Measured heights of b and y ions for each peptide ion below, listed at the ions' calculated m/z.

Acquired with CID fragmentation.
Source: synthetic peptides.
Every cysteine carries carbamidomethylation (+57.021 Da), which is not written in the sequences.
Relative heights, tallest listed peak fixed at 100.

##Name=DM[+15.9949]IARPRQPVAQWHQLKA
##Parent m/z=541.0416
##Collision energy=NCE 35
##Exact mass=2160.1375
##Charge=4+
m/e,Intensity (%),Ion
166.121,1,y3(2+)
199.455,4,y5(3+)
218.150,7,y2
230.150,2,y4(2+)
261.482,1,y6(3+)
263.070,6,b2
286.153,1,b7(3+)
298.679,12,y5(2+)
302.150,1,b5(2+)
304.168,1,y7(3+)
331.234,5,y3
361.191,4,b9(3+)
376.154,2,b3
391.719,11,y6(2+)
394.213,7,b10(3+)
417.892,7,b11(3+)
428.727,12,b7(2+)
447.191,7,b4
459.293,19,y4
460.579,15,b12(3+)
487.941,16,y12(3+)
491.267,10,y8(2+)
492.756,53,b8(2+)
522.605,14,b13(3+)
541.282,1,b9(2+)
568.291,26,b14(3+)
590.816,23,b10(2+)
596.352,37,y5
603.292,10,b5
626.335,46,b11(2+)
633.699,25,y16(3+)
648.672,100,b16(3+)
653.357,14,y11(2+)
682.711,4,y17(3+)
690.364,91,b12(2+)
691.371,83,b17(3+)
700.345,3,b6
731.407,5,y12(2+)
782.431,14,y6
783.404,39,b13(2+)
851.933,24,b14(2+)
856.446,2,b7
893.503,4,y15(2+)
910.489,3,y7
915.963,7,b15(2+)
972.505,5,b16(2+)
981.526,2,y8
984.504,1,b8
1036.552,1,b17(2+)
1080.595,1,y9
1177.648,1,y10
1180.625,1,b10
1251.663,1,b11
1565.801,1,b13

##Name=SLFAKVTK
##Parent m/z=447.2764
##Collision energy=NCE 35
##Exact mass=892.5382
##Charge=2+
m/e,Intensity (%),Ion
147.113,3,y1
201.123,20,b2
238.166,1,y4(2+)
248.160,3,y2
273.684,1,y5(2+)
274.166,1,b5(2+)
347.218,99,y6(2+)
347.229,99,y3
348.192,8,b3
374.224,2,b7(2+)
403.760,12,y7(2+)
419.229,8,b4
475.324,8,y4
546.361,28,y5
547.324,10,b5
646.392,5,b6
693.429,100,y6
747.440,11,b7
806.513,1,y7

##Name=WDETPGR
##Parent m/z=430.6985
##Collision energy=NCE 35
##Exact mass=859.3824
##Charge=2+
m/e,Intensity (%),Ion
175.119,3,y1
232.140,2,y2
280.145,1,y5(2+)
302.114,52,b2
329.193,56,y3
337.659,1,y6(2+)
431.156,1,b3
532.204,15,b4
559.283,100,y5
629.257,1,b5
674.310,25,y6
686.278,1,b6

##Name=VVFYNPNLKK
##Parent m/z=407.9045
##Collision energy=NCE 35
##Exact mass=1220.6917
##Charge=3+
m/e,Intensity (%),Ion
147.113,1,y1
199.144,8,b2
275.208,1,y2
300.197,1,y5(2+)
346.213,1,b3
357.219,1,y6(2+)
388.292,1,y3
438.751,3,y7(2+)
502.335,1,y4
509.276,1,b4
512.285,100,y8(2+)
561.819,7,y9(2+)
599.388,1,y5
623.319,1,b5
713.430,1,y6
834.414,1,b7
876.494,1,y7
947.499,1,b8

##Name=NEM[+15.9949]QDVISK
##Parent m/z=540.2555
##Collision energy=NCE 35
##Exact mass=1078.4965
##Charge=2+
m/e,Intensity (%),Ion
234.145,50,y2
244.093,25,b2
345.195,1,y6(2+)
347.229,51,y3
391.128,16,b3
418.713,17,y7(2+)
446.297,21,y4
483.234,33,y8(2+)
519.187,10,b4
561.324,26,y5
634.214,14,b5
689.383,48,y6
733.282,26,b6
836.418,100,y7
846.366,36,b7
933.398,7,b8
965.461,2,y8

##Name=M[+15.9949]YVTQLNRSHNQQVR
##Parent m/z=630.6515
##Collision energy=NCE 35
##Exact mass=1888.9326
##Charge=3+
m/e,Intensity (%),Ion
175.119,1,y1
274.187,1,y2
311.106,13,b2
322.677,1,y5(2+)
391.207,2,y6(2+)
402.246,2,y3
410.174,17,b3
434.723,2,y7(2+)
511.222,6,b4
512.773,7,y8(2+)
530.305,12,y4
555.274,4,b9(2+)
569.795,7,y9(2+)
626.337,1,y10(2+)
639.281,1,b5
644.347,7,y5
680.825,3,b11(2+)
690.366,19,y11(2+)
740.890,74,y12(2+)
752.365,2,b6
781.406,6,y6
790.424,100,y13(2+)
808.884,3,b13(2+)
858.418,7,b14(2+)
868.438,3,y7
871.956,22,y14(2+)
1022.509,1,b8
1024.540,1,y8
1109.541,1,b9

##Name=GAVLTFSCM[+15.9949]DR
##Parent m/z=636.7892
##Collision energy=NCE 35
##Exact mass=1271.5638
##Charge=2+
m/e,Intensity (%),Ion
228.134,24,b3
290.146,6,y2
341.218,23,b4
342.626,2,y5(2+)
416.160,1,y6(2+)
437.181,9,y3
442.266,36,b5
466.684,2,y7(2+)
523.226,30,y8(2+)
572.760,36,y9(2+)
589.334,35,b6
597.212,41,y4
608.278,14,y10(2+)
676.366,12,b7
684.244,89,y5
831.312,88,y6
836.397,3,b8
932.360,100,y7
983.432,6,b9
1045.444,22,y8
1098.459,6,b10
1144.513,3,y9